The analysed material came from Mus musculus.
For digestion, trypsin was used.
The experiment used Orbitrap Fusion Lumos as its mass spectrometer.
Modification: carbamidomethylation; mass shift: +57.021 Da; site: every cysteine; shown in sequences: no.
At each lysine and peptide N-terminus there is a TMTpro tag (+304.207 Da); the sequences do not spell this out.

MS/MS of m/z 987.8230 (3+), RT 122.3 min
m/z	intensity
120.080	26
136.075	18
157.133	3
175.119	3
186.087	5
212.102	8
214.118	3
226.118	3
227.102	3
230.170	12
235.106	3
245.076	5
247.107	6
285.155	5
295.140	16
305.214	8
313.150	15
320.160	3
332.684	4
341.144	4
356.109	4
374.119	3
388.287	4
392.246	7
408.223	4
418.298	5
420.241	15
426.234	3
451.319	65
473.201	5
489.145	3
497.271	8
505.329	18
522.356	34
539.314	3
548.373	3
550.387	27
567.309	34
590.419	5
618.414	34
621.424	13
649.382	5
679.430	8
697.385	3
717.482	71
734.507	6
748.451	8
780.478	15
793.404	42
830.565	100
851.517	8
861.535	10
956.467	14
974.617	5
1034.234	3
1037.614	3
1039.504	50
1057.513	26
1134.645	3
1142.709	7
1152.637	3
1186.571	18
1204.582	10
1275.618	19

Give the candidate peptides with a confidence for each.
DFPEYTFAIADEEDYATEVK, very high

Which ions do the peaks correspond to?
120.080 is immonium F; 136.075 is immonium Y; 227.102 is internal PE; 235.106 is internal YA; 245.076 is internal DE; 305.214 is tag ion; 320.160 is internal TFA; 356.109 is internal DEE-H2O; 374.119 is internal DEE; 392.246 is a(1); 420.241 is b(1); 451.319 is y(1); 489.145 is internal DEED; 539.314 is a(2); 550.387 is y(2); 567.309 is b(2); 679.430 is y(3); 780.478 is y(4); 793.404 is b(4); 851.517 is y(5); 956.467 is b(5); 1039.504 is b(6)-H2O; 1057.513 is b(6); 1186.571 is b(7)-H2O; 1204.582 is b(7); 1275.618 is b(8)
Another precursor seems to contribute: SLLVIPNTLAVNAAQDSTDLVAK [z=3] - 505.329 is b(2); 522.356 is y(2); 618.414 is b(3); 621.424 is y(3); 717.482 is b(4); 734.507 is y(4); 830.565 is b(5); 1037.614 is y(7); 1142.709 is b(8); 1152.637 is y(8)